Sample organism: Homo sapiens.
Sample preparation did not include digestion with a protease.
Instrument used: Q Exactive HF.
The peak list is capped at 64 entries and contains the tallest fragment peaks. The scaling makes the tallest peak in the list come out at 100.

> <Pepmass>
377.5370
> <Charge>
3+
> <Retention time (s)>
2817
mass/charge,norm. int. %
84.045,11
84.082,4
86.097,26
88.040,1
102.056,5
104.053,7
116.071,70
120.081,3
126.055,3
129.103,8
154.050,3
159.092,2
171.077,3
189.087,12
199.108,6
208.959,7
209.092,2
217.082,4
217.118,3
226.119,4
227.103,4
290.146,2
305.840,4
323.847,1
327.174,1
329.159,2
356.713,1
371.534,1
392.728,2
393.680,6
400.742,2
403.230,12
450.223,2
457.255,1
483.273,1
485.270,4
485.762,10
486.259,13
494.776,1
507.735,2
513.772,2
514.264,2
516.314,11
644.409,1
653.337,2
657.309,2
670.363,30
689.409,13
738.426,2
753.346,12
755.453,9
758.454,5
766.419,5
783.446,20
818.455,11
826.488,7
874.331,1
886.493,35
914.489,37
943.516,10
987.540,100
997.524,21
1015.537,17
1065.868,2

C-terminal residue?
P, proline.

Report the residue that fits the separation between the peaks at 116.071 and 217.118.
The gap amounts to 101.047; the matching residue is threonine (T) at residue mass 101.048.

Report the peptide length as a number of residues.
It has 9 residues.

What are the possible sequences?
REVERLMTP (confident, 99%)

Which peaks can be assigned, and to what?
{"84.045": "E-H2O immonium", "86.097": "L/I immonium", "102.056": "E immonium", "104.053": "M immonium", "116.071": "y1", "199.108": "y2-H2O", "217.118": "y2", "327.174": "b5-NH3 2+", "371.534": "parent-H2O 3+", "514.264": "b4", "653.337": "b5-NH3", "670.363": "b5", "755.453": "a6", "766.419": "b6-NH3", "783.446": "b6", "886.493": "a7", "914.489": "b7", "987.540": "a8", "997.524": "b8-H2O", "1015.537": "b8"}

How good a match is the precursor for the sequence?
The m/z calculates to 377.5377, so the error is -1.9 ppm.

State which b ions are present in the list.
b4, b5, b6, b7 and b8.

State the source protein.
Fatty-acid amide hydrolase 1 (FAAH, O00519), residues 566 to 574.